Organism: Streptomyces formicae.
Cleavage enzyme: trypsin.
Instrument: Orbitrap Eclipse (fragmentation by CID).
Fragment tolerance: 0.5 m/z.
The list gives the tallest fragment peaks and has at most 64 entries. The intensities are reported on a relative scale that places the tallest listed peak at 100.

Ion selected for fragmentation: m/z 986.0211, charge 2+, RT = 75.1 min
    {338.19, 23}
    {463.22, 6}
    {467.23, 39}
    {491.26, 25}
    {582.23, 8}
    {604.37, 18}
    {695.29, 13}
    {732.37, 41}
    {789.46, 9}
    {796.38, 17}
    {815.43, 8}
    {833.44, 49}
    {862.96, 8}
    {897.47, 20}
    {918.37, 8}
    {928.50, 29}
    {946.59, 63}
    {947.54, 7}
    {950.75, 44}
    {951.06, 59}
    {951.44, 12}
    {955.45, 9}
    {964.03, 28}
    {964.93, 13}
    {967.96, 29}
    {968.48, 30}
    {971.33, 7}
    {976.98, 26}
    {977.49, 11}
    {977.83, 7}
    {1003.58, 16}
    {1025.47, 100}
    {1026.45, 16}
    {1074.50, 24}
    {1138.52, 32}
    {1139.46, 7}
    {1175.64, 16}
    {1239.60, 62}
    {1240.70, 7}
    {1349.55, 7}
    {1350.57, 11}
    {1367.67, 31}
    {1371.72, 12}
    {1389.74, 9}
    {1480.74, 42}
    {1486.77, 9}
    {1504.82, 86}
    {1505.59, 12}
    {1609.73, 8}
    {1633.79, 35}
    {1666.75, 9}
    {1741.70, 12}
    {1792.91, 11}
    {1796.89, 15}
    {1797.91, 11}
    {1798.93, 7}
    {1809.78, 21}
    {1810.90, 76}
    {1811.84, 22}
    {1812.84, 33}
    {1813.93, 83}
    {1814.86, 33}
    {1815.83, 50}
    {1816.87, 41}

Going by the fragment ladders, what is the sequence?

Precursor: m/z 986.0211; charge: 2+; neutral mass: 1970.028 Da.

y series, read from the C-terminus, starting from water plus a proton (19.018):
y2 338.19: +319.17 = a gap that may be R + Y (this step gives no order)
y3 467.23: +129.04 = E
y4 582.23: +115.00 = D
y5 695.29: +113.06 = L/I
y6 796.38: +101.09 = T
y7 897.47: +101.09 = T
y8 968.48: +71.01 = A
y9 1025.47: +56.99 = G
y10 1138.52: +113.05 = L/I
y11 1239.60: +101.08 = T
y12 1367.67: +128.07 = Q
y13 1480.74: +113.07 = L/I
y14 1609.73: +128.99 = E
Last y ion to MH+: 361.30 = G with the terminal +304.21

With a proton (1.007) as the starting point, the b ladder from the N-terminus reads:
b ion 491.26: +490.25 = a gap that may be W, or A + D, or E + G, or S + V, after taking off the terminal +304.21 (this step gives no order)
b ion 604.37: +113.11 = L/I
b ion 732.37: +128.00 = Q
b ion 833.44: +101.07 = T
b ion 946.59: +113.15 = L/I
b ion 1003.58: +56.99 = G
b ion 1074.50: +70.92 = A
b ion 1175.64: +101.14 = T
b ion 1389.74: +214.10 = a gap that may be D + V, or L/I + T (this step gives no order)
b ion 1504.82: +115.08 = D
b ion 1633.79: +128.97 = E
b ion 1796.89: +163.10 = Y
Subtracting water and the last b ion from MH+: 156.13 = R

Peptide matched to the spectrum: (tmtpro)-GELQTIGATTLDEYR, computed mass 1970.028 Da. The steps do not tell L from I, so the letters chosen there are not shown by the ladders.

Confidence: high
Interpreted peaks:
1025.47: y9
1504.82: b12
946.59: b6
1239.60: y11
833.44: b5
1480.74: y13
732.37: b4
467.23: y3
1633.79: b13
1138.52: y10
1367.67: y12
968.48: y8
928.50: b6-18
976.98: precursor-18(2+)
491.26: b2
1074.50: b8
338.19: y2
897.47: y7
604.37: b3
796.38: y6
1026.45: y9 iso1
1003.58: b7
1175.64: b9
1796.89: b14
695.29: y5
951.44: y8-17
1371.72: b11-18
1797.91: b14 iso1
1350.57: y12-17
1486.77: b12-18
1389.74: b11
1609.73: y14
815.43: b5-18
582.23: y4
947.54: b6 iso1
1240.70: y11 iso1
1349.55: y12-18
1139.46: y10 iso1
463.22: a2